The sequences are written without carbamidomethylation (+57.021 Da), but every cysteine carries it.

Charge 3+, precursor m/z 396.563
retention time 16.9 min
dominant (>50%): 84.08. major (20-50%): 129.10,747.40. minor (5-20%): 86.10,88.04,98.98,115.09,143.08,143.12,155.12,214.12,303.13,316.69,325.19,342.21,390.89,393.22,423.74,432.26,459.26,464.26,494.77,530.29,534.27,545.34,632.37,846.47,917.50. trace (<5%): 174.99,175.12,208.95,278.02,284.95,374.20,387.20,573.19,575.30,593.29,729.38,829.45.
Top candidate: KAAAVDSLREK
Reliability: 99%
Other possibilities: n/a
Modified residues: none
Calculated mass: 1186.6670 Da
Intensity explained: 75%
Backbone bonds with an ion: 8 of 10
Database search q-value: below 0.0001
Protein: DNA polymerase I (polA, A0ABN3ZCW4)
Residues: 454-464
Taxon: Bacillus atrophaeus
Precursor neutral mass: 1186.667 Da
Stretches of unproven order: R9-K11
Peak labels: 84.08: K-NH3 immonium, 129.10: y1-H2O, 747.40: y6, 632.37: y5, 316.69: y5++, 214.12: int AAA, 846.47: y7, 390.89: prec-NH3+++, 342.21: b4, 530.29: y10++, 494.77: y9++, 86.10: L/I immonium, 325.19: b4-NH3, 545.34: y4, 423.74: y7++, 88.04: D immonium, 459.26: y8++, 917.50: y8, 432.26: y3, 374.20: y6++, 729.38: y6-H2O, 829.45: y7-NH3

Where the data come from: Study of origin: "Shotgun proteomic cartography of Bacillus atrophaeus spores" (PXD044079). The sample analysed here came from Bacillus atrophaeus ATCC 9372. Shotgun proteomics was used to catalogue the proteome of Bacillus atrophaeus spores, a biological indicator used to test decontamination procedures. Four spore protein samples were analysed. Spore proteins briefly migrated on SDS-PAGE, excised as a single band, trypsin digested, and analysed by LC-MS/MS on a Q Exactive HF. Conditions of this sample: strain: ATCC 9372; material: spores; extract: SDS-PAGE single band, trypsin digest. Proteolysis: trypsin. What were the spectra measured on? Q Exactive HF.